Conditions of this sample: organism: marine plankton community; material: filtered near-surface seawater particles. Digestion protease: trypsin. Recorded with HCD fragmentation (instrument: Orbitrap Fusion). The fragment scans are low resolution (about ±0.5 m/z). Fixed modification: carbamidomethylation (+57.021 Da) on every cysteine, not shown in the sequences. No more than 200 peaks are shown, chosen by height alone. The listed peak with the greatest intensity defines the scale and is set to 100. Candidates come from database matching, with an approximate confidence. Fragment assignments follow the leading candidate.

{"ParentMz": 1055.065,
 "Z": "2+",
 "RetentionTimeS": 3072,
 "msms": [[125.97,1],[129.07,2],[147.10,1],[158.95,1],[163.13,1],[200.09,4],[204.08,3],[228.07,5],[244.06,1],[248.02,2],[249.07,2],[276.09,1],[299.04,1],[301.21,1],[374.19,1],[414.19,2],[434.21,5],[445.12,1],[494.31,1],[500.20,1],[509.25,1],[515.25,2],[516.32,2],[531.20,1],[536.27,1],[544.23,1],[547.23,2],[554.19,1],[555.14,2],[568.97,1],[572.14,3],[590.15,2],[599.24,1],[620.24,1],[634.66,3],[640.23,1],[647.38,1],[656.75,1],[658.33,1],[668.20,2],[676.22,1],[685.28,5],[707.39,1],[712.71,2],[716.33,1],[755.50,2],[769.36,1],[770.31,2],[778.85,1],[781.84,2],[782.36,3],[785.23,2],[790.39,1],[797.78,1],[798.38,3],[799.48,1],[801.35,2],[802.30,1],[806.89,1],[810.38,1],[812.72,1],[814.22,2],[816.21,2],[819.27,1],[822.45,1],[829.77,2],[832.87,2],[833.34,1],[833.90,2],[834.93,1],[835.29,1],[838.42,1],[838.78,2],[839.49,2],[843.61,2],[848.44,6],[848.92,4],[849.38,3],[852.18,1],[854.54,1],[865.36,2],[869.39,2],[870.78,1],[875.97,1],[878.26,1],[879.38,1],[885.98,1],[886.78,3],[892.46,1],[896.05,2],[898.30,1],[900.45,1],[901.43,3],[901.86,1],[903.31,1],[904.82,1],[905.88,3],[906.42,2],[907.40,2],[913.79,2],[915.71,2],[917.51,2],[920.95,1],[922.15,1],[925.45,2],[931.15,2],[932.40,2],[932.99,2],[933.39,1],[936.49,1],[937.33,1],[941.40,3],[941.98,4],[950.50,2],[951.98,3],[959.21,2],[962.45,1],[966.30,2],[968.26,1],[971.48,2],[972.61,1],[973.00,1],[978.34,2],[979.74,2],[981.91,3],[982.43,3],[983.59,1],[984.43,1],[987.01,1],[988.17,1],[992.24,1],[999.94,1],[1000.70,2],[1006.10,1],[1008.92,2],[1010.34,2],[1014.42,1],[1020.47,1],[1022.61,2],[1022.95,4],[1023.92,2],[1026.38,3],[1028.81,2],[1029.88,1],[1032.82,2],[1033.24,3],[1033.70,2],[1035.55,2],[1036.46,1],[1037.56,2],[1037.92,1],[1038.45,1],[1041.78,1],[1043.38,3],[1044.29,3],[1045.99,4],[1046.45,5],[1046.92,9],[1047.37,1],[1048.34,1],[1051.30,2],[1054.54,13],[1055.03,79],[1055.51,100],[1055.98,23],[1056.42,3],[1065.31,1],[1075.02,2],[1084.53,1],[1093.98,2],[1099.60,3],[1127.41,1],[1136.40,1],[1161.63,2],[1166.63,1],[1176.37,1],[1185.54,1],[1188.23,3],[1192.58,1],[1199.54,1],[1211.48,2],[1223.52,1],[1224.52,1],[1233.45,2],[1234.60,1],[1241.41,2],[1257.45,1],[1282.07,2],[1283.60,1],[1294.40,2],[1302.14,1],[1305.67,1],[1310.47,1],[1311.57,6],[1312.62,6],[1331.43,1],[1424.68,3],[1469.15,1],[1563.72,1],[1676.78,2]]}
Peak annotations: 147.10 -> y_1 +K | 248.02 -> y_2 +T | 434.21 -> y_3 +W | 547.23 -> y_4 +I | 1099.60 -> y_9 | 1311.57 -> y_11 +PD | 1424.68 -> y_12 +L | 848.44 -> y_15++ +TGI | 905.88 -> y_16++ +D | 941.98 -> y_17++ +A | 228.07 -> b_2 +NI | 299.04 -> b_3 +A | 414.19 -> b_4 +D | 515.25 -> b_5 +T | 572.14 -> b_6 +G | 685.28 -> b_7 +I | 798.38 -> b_8 +L | 1010.34 -> b_10 +PD | 1166.63 -> b_11 +R | 1223.52 -> b_12 +G | 981.91 -> b_18++ | 129.07 -> y_1-H2O | 554.19 -> b_6-H2O | 555.14 -> b_6-NH3 | 668.20 -> b_7-NH3 | 200.09 -> a_2 | 544.23 -> a_6 | 770.31 -> a_8 | 1045.99 -> precursor-H2O++ | 1046.92 -> precursor-NH3++ | 158.95 -> imm W | 799.48 -> b_8 iso1 | 1312.62 -> y_11 iso1
Putative IDs:
#1 NIADTGILPDRGPNQIWTK, 99%
Modified residues: none; Molecular formula: C93H149N27O29; Monoisotopic mass: 2108.1015 Da; Intensity explained: 17%; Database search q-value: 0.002; Precursor neutral mass: 2108.115 Da; Residues the ladder does not order: N1-I2, P9-D10, P13-Q15